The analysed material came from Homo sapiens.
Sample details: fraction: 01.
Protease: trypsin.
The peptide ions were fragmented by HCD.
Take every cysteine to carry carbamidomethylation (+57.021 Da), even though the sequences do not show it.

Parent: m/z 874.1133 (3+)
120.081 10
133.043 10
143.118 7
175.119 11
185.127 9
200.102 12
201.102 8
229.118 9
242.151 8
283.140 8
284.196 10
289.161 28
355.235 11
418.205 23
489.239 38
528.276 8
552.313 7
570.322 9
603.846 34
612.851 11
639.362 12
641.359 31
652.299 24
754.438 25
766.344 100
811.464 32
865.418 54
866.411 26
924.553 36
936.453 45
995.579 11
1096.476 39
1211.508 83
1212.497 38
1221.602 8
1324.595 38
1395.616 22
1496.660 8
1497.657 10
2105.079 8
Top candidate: IGIASQALGIAQTALDCAVNYAENR picked at isotope +1 (confidence 90%)
Mods: only the fixed ones
Explained intensity: 81%
Bonds covered: 21 of 24
Protein: Short-chain specific acyl-CoA dehydrogenase, mitochondrial (ACADS, P16219)
Position in protein: 273-297
Organism: Homo sapiens
Measured neutral mass: 2619.318 Da (M+1 peak)
Order not fixed by the main ion series: I1-I3, S5-Q6
Peak assignments: 133.04 C(cam) immonium, 143.12 a2, 175.12 y1, 185.13 int IA, 200.10 int QA, 229.12 int LD, 242.15 int GIA, 284.20 b3, 289.16 y2, 355.24 b4, 418.21 y3, 489.24 y4, 552.31 b6-H2O, 570.32 b6, 641.36 b7, 652.30 y5, 754.44 b8, 766.34 y6, 811.46 b9, 865.42 y7, 924.55 b10, 936.45 y8, 995.58 b11, 1096.48 y9, 1211.51 y10, 1324.60 y11, 1395.62 y12, 1496.66 y13, 1497.66 y13 iso1